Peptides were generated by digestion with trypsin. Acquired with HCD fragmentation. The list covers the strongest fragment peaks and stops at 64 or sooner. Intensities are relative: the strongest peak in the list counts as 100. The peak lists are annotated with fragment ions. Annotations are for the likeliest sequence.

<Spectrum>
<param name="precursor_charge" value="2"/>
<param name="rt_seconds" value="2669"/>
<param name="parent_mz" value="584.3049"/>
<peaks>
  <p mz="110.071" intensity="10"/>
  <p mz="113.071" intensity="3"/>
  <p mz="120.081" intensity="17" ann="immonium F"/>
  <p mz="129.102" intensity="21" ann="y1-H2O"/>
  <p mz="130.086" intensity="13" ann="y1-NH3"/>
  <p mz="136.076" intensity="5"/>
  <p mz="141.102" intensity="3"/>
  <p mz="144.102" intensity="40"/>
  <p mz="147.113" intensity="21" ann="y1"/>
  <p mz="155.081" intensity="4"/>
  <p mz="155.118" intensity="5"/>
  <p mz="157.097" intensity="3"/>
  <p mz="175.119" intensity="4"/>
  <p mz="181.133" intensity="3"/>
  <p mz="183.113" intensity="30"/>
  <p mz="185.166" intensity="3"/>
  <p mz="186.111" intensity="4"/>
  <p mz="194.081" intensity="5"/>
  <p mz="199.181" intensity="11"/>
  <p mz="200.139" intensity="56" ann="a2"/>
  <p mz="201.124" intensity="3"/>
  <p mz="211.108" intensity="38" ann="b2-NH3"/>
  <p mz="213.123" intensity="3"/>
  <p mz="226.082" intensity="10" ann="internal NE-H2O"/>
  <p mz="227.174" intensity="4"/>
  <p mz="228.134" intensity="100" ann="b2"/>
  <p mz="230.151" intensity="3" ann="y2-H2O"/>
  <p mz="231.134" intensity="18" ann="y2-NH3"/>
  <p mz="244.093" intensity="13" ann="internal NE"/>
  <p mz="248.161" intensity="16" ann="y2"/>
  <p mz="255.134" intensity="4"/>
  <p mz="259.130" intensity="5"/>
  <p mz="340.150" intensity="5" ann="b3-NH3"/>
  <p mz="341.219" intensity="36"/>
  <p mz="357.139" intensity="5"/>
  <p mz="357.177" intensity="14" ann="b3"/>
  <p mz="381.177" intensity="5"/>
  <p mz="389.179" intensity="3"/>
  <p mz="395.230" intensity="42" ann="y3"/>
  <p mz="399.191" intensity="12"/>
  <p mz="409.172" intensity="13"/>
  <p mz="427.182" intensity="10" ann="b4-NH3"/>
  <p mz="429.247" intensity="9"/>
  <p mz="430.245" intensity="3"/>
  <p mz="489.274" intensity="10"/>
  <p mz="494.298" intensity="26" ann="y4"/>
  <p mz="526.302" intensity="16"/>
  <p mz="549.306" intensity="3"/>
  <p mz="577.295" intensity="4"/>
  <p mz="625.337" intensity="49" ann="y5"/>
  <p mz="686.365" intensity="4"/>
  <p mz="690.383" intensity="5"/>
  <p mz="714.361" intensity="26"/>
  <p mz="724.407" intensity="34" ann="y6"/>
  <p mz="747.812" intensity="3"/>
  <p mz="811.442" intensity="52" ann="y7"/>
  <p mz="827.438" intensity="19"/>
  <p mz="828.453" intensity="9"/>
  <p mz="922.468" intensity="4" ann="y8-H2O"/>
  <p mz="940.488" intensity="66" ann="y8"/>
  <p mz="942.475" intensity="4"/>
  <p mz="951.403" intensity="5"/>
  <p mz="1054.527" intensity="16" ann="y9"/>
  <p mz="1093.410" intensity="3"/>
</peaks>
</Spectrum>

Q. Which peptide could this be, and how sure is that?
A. LNESVMVFTK
Conf.: almost certain

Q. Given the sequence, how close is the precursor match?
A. The computed m/z is 584.3075; the error is therefore -4.5 ppm.